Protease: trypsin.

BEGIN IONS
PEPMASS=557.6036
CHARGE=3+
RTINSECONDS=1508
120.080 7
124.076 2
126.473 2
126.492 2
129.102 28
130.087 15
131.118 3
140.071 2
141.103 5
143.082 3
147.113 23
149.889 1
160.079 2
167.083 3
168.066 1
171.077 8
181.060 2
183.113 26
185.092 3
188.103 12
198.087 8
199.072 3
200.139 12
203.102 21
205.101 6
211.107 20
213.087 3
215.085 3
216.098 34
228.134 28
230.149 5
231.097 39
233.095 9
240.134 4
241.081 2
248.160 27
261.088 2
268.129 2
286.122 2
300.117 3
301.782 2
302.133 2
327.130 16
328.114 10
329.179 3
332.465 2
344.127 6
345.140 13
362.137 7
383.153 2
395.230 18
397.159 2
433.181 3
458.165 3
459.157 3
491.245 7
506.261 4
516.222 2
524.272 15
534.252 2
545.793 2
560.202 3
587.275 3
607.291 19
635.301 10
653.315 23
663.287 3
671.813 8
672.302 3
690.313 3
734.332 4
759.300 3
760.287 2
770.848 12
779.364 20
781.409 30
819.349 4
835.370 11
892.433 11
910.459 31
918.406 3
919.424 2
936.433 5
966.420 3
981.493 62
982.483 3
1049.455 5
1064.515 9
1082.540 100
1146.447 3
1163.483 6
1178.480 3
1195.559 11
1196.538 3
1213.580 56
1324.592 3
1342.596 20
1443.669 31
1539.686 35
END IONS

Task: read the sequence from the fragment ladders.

Precursor at m/z 557.6036 and 3+, hence neutral mass 1669.789 Da.

Stepping through the y ions from the C-terminus, beginning from water plus a proton (19.018):
y1 147.113: +128.095 = K
y2 248.160: +101.047 = T
y3 395.230: +147.070 = F
y4 524.272: +129.042 = E
y5 653.315: +129.043 = E
y6 781.409: +128.094 = K
y7 910.459: +129.050 = E
y8 981.493: +71.034 = A
y9 1082.540: +101.047 = T
y10 1213.580: +131.040 = M
y12 1443.669: +230.089 = perhaps E + T, or M + V (order unknown)
MH+ - last y ion: 227.13 = perhaps A + R, or L/I + N, or Q + V (order unknown)

b ladder from the N-terminus, baseline proton = 1.007:
b2 228.134: +227.127 = perhaps A + R, or L/I + N, or Q + V (order unknown)
b3 329.179: +101.045 = T
b ion 690.313: +361.134 = an open gap

Between the cleavages of b 329.179 and y 1213.580, by the precursor mass: 129.04 = E

That gives {227.127}TEMTAEKEEFTK; these steps do not settle the rest.

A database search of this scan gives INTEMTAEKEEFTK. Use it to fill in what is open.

227.127 Da is IN, whose residues add up to 227.127.
The peptide's calculated mass is 1669.787 Da.

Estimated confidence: 0.99
Peaks accounted for:
| m/z | ion |
|---|---|
| 120.080 | Imm-F |
| 129.102 | y1-H2O |
| 130.087 | y1-NH3 |
| 147.113 | y1 |
| 188.103 | int. NT-CO |
| 198.087 | int. NT-H2O |
| 200.139 | a2 |
| 203.102 | int. TE-CO |
| 205.101 | int. MT-CO |
| 211.107 | b2-NH3 |
| 213.087 | int. TE-H2O |
| 215.085 | int. MT-H2O |
| 216.098 | int. NT |
| 228.134 | b2 |
| 230.149 | y2-H2O |
| 231.097 | int. TE |
| 233.095 | int. MT |
| 248.160 | y2 |
| 302.133 | int. TAE |
| 327.130 | int. NTE-H2O |
| 329.179 | b3 |
| 344.127 | int. TEM-H2O |
| 345.140 | int. NTE |
| 362.137 | int. TEM |
| 395.230 | y3 |
| 491.245 | y8^2 |
| 506.261 | y4-H2O |
| 524.272 | y4 |
| 534.252 | int. KEEF |
| 607.291 | y10^2 |
| 635.301 | y5-H2O |
| 653.315 | y5 |
| 671.813 | y11^2 |
| 672.302 | b6-H2O |
| 690.313 | b6 |
| 770.848 | y13-NH3^2 |
| 779.364 | y13^2 |
| 781.409 | y6 |
| 892.433 | y7-H2O |
| 910.459 | y7 |
| 981.493 | y8 |
| 1064.515 | y9-H2O |
| 1082.540 | y9 |
| 1195.559 | y10-H2O |
| 1196.538 | y10-NH3 |
| 1213.580 | y10 |
| 1324.592 | y11-H2O |
| 1443.669 | y12 |
| 1539.686 | y13-H2O |